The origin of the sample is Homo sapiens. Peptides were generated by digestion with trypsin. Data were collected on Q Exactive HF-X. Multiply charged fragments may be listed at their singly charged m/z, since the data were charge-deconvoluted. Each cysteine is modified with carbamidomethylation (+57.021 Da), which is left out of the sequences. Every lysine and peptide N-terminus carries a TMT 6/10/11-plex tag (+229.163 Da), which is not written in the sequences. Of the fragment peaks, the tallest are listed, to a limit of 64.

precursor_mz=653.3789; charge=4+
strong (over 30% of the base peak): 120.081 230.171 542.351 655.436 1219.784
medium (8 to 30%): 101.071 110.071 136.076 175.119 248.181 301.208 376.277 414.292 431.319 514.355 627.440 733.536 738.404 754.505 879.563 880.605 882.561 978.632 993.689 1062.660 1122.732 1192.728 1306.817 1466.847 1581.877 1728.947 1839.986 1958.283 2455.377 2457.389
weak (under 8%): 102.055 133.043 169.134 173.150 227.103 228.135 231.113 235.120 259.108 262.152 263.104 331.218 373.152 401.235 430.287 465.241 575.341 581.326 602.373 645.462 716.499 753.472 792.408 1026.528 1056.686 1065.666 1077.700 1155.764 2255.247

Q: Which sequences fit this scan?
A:
1) ALQLVQFDCSPELFKK, secure, 99%

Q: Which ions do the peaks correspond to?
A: 376.277 -> y1, 733.536 -> y2, 880.605 -> y3, 993.689 -> y4, 1122.732 -> y5, 1219.784 -> y6, 1306.817 -> y7, 1466.847 -> y8, 1581.877 -> y9, 1728.947 -> y10, 301.208 -> b1, 414.292 -> b2, 542.351 -> b3, 655.436 -> b4, 754.505 -> b5, 882.561 -> b6, 1839.986 -> y11-NH3, 514.355 -> a3, 627.440 -> a4, 227.103 -> int PE, 228.135 -> int VQ, 263.104 -> int FD, 101.071 -> imm Q, 102.055 -> imm E, 120.081 -> imm F, 133.043 -> imm C(cam), 230.171 -> cleaved tag

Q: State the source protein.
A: E3 SUMO-protein ligase PIAS4 (PIAS4, Q8N2W9), residues 42 to 57.

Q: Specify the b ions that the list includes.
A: b1, b2, b3, b4, b5 and b6.